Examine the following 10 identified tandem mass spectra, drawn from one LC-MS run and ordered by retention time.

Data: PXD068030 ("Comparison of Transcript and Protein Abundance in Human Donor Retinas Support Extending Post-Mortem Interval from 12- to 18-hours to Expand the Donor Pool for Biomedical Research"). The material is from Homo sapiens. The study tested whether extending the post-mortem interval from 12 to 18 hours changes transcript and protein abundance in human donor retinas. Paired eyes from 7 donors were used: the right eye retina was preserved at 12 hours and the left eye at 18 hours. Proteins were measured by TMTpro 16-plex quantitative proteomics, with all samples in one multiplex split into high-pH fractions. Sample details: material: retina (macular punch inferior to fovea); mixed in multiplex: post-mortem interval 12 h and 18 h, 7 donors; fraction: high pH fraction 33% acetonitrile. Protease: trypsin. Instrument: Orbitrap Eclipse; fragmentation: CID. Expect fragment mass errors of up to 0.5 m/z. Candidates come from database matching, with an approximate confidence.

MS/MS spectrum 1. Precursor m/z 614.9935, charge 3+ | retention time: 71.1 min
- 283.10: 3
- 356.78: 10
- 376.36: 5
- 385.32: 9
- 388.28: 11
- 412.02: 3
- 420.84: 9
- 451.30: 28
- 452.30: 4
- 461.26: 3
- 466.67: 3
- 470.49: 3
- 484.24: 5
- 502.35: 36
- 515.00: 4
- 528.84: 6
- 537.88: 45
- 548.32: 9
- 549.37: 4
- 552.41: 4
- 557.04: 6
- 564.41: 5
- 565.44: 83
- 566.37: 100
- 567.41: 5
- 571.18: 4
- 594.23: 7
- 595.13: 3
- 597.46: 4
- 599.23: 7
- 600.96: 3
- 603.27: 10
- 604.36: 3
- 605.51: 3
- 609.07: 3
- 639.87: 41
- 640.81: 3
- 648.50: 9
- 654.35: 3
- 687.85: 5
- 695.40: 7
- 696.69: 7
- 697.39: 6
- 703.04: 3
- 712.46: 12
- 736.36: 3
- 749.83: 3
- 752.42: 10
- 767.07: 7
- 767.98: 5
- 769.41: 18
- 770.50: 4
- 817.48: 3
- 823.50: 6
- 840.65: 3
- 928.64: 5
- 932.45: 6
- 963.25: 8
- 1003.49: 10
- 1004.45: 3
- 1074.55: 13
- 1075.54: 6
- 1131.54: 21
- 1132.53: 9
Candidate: (tmtpro)-WYYN(deam)AAGFNK(tmtpro)
Reliability: 98%
Lower-ranked matches: none
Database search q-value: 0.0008
Protein: Cytochrome b-c1 complex subunit 7 (UQCRB, P14927)
Organism: Homo sapiens
Ion assignments: 356.78 (y3++); 385.32 (y4++); 420.84 (y5++); 451.30 (y1); 452.30 (y1 M+1); 502.35 (b5++); 537.88 (b6++); 548.32 (y2-NH3); 549.37 (y2-NH3 M+1); 565.44 (y2); 566.37 (b7++); 639.87 (b8++); 654.35 (b2); 695.40 (y3-NH3); 712.46 (y3); 752.42 (y4-NH3); 769.41 (y4); 770.50 (y4 M+1); 817.48 (b3); 823.50 (y5-NH3); 932.45 (b4); 1003.49 (b5); 1004.45 (b5 M+1); 1074.55 (b6); 1075.54 (b6 M+1); 1131.54 (b7); 1132.53 (b7 M+1)

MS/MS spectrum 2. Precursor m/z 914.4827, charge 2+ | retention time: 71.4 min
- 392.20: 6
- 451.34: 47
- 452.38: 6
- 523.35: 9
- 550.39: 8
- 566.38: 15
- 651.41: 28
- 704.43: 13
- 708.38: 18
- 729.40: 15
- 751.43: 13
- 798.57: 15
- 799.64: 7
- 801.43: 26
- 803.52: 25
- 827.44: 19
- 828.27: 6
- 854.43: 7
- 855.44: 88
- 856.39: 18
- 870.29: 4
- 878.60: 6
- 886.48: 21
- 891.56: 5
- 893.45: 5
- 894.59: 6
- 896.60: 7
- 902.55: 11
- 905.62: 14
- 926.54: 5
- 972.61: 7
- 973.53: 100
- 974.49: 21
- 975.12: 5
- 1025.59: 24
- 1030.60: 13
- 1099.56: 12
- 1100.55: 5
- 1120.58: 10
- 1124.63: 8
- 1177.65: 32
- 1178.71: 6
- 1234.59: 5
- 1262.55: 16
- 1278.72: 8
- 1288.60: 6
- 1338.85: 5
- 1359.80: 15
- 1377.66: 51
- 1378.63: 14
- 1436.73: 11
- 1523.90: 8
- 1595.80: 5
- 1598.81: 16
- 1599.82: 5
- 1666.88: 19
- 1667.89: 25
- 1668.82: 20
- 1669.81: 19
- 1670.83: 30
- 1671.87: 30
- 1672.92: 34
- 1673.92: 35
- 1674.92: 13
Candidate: (tmtpro)-SMQGFPFYDK(tmtpro)
Reliability: 99%
Lower-ranked matches: none
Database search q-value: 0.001
Protein: U1 small nuclear ribonucleoprotein A (SNRPA, P09012)
Organism: Homo sapiens
Ion assignments: 392.20 (b1); 451.34 (y1); 452.38 (y1 M+1); 523.35 (b2); 566.38 (y2); 651.41 (b3); 708.38 (b4); 729.40 (y3); 827.44 (a5); 855.44 (b5); 856.39 (b5 M+1); 905.62 (prec-H2O++); 973.53 (y5); 974.49 (y5 M+1); 1099.56 (b7); 1100.55 (b7 M+1); 1120.58 (y6); 1177.65 (y7); 1178.71 (y7 M+1); 1234.59 (a8); 1262.55 (b8); 1288.60 (y8-NH3); 1377.66 (b9); 1378.63 (b9 M+1); 1436.73 (y9)

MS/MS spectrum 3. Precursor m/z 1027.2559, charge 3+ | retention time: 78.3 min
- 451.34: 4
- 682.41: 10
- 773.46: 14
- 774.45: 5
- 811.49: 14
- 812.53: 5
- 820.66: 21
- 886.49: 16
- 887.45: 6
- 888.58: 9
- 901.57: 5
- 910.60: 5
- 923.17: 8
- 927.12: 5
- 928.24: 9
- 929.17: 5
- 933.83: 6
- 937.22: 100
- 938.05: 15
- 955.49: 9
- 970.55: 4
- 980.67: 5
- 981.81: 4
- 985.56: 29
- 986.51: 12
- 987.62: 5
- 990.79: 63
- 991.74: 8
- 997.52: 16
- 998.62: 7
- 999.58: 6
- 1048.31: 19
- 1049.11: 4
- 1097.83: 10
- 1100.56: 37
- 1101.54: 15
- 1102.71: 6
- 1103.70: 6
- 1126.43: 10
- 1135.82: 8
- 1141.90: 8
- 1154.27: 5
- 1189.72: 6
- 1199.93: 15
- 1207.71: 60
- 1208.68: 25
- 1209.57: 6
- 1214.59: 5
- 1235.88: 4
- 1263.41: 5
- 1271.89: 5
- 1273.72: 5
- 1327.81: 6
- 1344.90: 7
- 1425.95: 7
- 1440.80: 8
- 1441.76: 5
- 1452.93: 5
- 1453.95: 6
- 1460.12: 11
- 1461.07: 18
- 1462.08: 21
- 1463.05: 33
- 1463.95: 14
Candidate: (tmtpro)-SYSMIVN(deam)NLLK(tmtpro)PISVEGSSK(tmtpro)
Reliability: 90%
Lower-ranked matches: (tmtpro)-SYSMIVNN(deam)LLK(tmtpro)PISVEGSSK(tmtpro), probability 5%
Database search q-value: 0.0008
Protein: Calcyclin-binding protein (CACYBP, Q9HB71)
Organism: Homo sapiens
Ion assignments, assuming the first: 451.34 (y1); 682.41 (y4); 773.46 (b4); 774.45 (b4 M+1); 811.49 (y5); 812.53 (y5 M+1); 820.66 (y10++); 886.49 (b5); 887.45 (b5 M+1); 910.60 (y6); 928.24 (b11-H2O++); 933.83 (y12++); 937.22 (b11++); 985.56 (b6); 986.51 (b6 M+1); 990.79 (y13++); 997.52 (y7); 998.62 (y7 M+1); 1048.31 (y14++); 1097.83 (y15++); 1100.56 (b7); 1101.54 (b7 M+1); 1126.43 (b15-H2O++); 1154.27 (y16++); 1189.72 (y9-H2O); 1199.93 (b16++); 1207.71 (y9); 1208.68 (y9 M+1); 1214.59 (b8); 1271.89 (b18++); 1327.81 (b9); 1344.90 (y19++); 1440.80 (b10); 1441.76 (b10 M+1)

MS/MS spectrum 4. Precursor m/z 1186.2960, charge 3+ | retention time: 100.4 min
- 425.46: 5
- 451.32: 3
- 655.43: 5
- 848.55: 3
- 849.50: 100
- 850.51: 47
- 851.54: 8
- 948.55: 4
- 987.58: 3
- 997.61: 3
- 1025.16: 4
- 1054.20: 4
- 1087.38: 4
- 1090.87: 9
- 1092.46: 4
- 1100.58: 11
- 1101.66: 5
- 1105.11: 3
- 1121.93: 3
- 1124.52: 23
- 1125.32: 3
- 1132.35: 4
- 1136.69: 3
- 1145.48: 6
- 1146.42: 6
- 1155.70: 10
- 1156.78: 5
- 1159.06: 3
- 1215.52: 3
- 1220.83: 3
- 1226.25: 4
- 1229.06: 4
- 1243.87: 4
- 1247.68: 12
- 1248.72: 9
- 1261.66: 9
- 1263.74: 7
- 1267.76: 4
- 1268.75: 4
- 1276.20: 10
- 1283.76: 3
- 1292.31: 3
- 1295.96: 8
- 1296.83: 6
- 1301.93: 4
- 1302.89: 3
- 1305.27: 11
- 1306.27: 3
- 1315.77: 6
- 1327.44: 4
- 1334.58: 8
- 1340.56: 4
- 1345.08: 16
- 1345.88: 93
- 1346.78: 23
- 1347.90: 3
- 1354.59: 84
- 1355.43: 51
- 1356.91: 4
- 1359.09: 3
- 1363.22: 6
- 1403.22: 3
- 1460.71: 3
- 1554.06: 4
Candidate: (tmtpro)-HGDLLFLFPSSLAGPSSEMETSVPPGFK(tmtpro) via the M+1 peak
Reliability: 90%
Lower-ranked matches: none
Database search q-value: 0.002
Protein: Nuclear protein localization protein 4 homolog (NPLOC4, Q8TAT6)
Organism: Homo sapiens
Ion assignments: 451.32 (y1); 655.43 (y3); 849.50 (y5); 850.51 (y5 M+1); 948.55 (y6); 987.58 (b6); 1100.58 (b7); 1101.66 (b7 M+1); 1136.69 (y8); 1247.68 (b8); 1248.72 (b8 M+1); 1276.20 (y22-H2O++); 1354.59 (b23++)

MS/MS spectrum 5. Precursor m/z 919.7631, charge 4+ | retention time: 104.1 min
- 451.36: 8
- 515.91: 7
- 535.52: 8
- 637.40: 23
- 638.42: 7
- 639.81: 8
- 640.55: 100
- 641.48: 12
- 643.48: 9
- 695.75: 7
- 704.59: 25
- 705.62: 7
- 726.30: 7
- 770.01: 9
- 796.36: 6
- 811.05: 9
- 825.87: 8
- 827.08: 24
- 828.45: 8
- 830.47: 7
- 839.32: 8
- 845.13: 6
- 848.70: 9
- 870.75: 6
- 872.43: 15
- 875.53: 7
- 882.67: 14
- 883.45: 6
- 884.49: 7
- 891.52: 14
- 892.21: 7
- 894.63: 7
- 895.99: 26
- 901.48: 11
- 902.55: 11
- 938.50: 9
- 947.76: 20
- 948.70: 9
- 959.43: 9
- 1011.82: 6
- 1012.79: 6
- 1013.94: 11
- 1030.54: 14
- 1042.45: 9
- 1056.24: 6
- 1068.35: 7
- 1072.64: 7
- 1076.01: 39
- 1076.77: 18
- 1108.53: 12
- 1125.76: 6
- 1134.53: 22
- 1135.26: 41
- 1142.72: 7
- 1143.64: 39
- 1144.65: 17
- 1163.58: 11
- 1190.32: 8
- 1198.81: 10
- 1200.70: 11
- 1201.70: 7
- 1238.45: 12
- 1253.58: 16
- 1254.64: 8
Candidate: (tmtpro)-EAQYYAIGPLLEQLENMQPLK(tmtpro)GEK(tmtpro) via the M+1 peak
Reliability: 99%
Lower-ranked matches: none
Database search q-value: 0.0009
Protein: BTB/POZ domain-containing protein KCTD7 (KCTD7, Q96MP8)
Organism: Homo sapiens
Ion assignments: 451.36 (y1); 535.52 (y4++); 637.40 (y3); 638.42 (y3 M+1); 640.55 (y6++); 704.59 (y7++); 770.01 (y8++); 796.36 (b4); 827.08 (b12++ or y9++); 938.50 (b14-H2O++); 947.76 (b14++); 959.43 (b5); 1030.54 (b6); 1134.53 (b17++); 1143.64 (b7); 1144.65 (b7 M+1); 1198.81 (b18++); 1200.70 (b8); 1201.70 (b8 M+1); 1238.45 (y16++ or b19-H2O++)

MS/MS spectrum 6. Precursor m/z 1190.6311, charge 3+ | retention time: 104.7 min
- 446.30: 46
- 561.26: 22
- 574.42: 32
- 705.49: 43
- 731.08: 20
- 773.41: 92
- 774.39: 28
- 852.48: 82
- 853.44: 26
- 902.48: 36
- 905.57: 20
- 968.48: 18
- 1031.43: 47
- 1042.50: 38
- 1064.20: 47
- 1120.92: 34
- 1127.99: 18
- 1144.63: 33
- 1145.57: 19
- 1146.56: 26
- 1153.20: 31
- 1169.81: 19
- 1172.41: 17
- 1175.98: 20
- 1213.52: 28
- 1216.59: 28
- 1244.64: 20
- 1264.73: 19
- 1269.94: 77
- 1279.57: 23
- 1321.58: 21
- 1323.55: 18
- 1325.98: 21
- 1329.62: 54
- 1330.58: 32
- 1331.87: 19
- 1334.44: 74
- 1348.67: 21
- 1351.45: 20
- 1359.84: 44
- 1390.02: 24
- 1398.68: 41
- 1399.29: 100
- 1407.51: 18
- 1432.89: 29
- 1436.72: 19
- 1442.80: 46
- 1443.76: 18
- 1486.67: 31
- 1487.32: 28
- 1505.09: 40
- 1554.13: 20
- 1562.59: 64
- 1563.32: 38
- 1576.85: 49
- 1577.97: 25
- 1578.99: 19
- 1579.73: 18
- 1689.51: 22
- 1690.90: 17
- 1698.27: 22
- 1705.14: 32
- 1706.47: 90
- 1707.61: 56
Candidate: (tmtpro)-LGVMFPSLDTLVLANNHLNAIEEPDDSLAR via the M+1 peak
Reliability: 90%
Lower-ranked matches: none
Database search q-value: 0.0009
Protein: Tubulin-specific chaperone cofactor E-like protein (TBCEL, Q5QJ74)
Organism: Homo sapiens
Ion assignments: 446.30 (y4); 561.26 (y5); 574.42 (b3); 705.49 (b4); 773.41 (y7); 774.39 (y7 M+1); 852.48 (b5); 853.44 (b5 M+1); 902.48 (y8); 1031.43 (y9); 1064.20 (b17++); 1120.92 (b18++); 1144.63 (y10); 1145.57 (y10 M+1); 1153.20 (y21++); 1213.52 (b20++); 1264.73 (b9); 1269.94 (b21++); 1329.62 (y12); 1330.58 (y12 M+1); 1334.44 (b22++); 1390.02 (b23-H2O++); 1398.68 (b23++); 1432.89 (y26++); 1442.80 (y13); 1443.76 (y13 M+1); 1505.09 (b25++); 1562.59 (b26++); 1579.73 (y14); 1690.90 (b13); 1698.27 (b29++)

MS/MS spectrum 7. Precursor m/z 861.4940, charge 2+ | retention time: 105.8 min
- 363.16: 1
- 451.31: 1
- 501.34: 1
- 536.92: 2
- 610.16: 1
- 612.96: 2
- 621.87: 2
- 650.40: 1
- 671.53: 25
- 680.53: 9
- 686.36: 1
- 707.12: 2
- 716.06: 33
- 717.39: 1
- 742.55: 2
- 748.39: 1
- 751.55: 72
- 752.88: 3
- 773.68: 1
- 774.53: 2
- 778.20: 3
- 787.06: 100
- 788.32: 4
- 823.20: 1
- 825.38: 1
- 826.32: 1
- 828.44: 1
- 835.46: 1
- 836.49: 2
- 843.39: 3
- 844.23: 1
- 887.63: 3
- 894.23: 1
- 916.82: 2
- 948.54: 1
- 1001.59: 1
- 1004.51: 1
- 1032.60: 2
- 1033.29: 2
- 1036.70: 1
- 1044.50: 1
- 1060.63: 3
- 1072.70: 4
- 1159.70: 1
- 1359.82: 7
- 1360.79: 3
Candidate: (tmtpro)-VLGSILNASTVAAAM
Reliability: 90%
Lower-ranked matches: none
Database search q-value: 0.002
Protein: RNA-binding protein RO60 (RO60, P10155)
Organism: Homo sapiens
Ion assignments: 363.16 (y4); 680.53 (b11++); 887.63 (b6); 1072.70 (b8); 1159.70 (b9); 1359.82 (b11); 1360.79 (b11 M+1)

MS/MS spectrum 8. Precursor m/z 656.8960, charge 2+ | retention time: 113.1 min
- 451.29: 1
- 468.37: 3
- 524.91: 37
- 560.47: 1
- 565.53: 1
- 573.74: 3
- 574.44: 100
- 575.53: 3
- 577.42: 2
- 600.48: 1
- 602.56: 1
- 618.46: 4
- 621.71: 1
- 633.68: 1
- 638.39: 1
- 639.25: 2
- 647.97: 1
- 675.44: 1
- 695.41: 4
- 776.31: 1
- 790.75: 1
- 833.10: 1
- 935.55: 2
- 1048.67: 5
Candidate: (tmtpro)-SLLGPYLVF
Reliability: 90%
Lower-ranked matches: none
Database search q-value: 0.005
Protein: RNA cytidine acetyltransferase (NAT10, Q9H0A0)
Organism: Homo sapiens
Ion assignments: 618.46 (b3); 675.44 (b4); 695.41 (y6); 935.55 (b6); 1048.67 (b7)

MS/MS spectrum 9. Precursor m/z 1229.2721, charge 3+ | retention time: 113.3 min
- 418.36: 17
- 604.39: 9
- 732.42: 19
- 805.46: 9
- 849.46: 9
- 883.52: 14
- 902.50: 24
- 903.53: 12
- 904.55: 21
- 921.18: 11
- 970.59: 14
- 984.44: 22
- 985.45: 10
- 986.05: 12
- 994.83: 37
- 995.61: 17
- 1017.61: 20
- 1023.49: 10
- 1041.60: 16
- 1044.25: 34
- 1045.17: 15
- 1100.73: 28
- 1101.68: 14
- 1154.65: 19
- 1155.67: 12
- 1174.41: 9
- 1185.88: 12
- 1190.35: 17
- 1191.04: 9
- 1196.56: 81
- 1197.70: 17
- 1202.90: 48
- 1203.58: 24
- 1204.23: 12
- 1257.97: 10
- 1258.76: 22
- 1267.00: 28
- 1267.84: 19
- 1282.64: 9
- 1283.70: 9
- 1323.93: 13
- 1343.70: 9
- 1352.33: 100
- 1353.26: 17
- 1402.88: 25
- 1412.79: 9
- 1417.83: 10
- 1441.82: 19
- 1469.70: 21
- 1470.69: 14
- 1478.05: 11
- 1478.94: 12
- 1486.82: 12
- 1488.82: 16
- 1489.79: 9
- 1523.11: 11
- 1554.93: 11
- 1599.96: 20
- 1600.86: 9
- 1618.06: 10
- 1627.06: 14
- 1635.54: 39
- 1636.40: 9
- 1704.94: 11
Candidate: (tmtpro)-LADQC(triox)TGLQGFLVFHSFGGGTGSGFTSLLMER
Reliability: 90%
Lower-ranked matches: none
Ion assignments: 418.36 (b1); 604.39 (b3); 732.42 (b4); 849.46 (y7); 883.52 (b5); 921.18 (y18++); 984.44 (b6); 985.45 (b6 M+1); 994.83 (y19++); 1023.49 (b7-H2O); 1041.60 (b7); 1044.25 (y20++); 1154.65 (b8); 1155.67 (b8 M+1); 1174.41 (y22++); 1202.90 (y23++); 1267.00 (y24++); 1282.64 (b9); 1412.79 (y14); 1478.05 (y28++); 1486.82 (b11)

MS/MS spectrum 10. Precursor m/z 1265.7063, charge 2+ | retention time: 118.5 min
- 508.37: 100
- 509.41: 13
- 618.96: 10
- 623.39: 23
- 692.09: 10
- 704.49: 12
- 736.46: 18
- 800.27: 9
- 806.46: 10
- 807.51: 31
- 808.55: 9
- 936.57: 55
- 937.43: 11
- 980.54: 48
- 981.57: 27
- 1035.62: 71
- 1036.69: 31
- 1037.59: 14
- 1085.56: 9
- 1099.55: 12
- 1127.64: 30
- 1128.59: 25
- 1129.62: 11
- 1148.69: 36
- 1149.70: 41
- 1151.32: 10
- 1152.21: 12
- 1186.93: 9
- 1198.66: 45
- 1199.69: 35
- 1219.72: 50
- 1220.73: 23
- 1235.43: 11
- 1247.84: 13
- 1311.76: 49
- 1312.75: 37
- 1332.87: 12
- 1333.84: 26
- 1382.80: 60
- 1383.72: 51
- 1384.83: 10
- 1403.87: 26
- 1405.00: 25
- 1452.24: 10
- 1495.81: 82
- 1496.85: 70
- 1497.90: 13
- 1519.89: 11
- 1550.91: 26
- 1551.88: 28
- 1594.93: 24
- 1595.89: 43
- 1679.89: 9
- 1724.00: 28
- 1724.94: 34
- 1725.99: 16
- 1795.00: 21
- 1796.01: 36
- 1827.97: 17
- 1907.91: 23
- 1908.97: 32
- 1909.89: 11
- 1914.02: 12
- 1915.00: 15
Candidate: (tmtpro)-GPGTSFEFALAIVEALN(deam)GK(tmtpro)
Reliability: 98%
Lower-ranked matches: none
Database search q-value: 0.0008
Protein: Parkinson disease protein 7 (PARK7, Q99497)
Organism: Homo sapiens
Ion assignments: 508.37 (y2); 509.41 (y2 M+1); 623.39 (y3); 704.49 (b5); 736.46 (y4); 807.51 (y5); 808.55 (y5 M+1); 936.57 (y6); 937.43 (y6 M+1); 980.54 (b7); 981.57 (b7 M+1); 1035.62 (y7); 1036.69 (y7 M+1); 1099.55 (a8); 1127.64 (b8); 1128.59 (b8 M+1); 1148.69 (y8); 1198.66 (b9); 1199.69 (b9 M+1); 1219.72 (y9); 1220.73 (y9 M+1); 1311.76 (b10); 1312.75 (b10 M+1); 1332.87 (y10); 1382.80 (b11); 1383.72 (b11 M+1); 1403.87 (y11); 1405.00 (y11 M+1); 1495.81 (b12); 1496.85 (b12 M+1); 1550.91 (y12); 1551.88 (y12 M+1); 1594.93 (b13); 1679.89 (y13); 1724.00 (b14); 1724.94 (b14 M+1); 1795.00 (b15); 1914.02 (y15); 1915.00 (y15 M+1)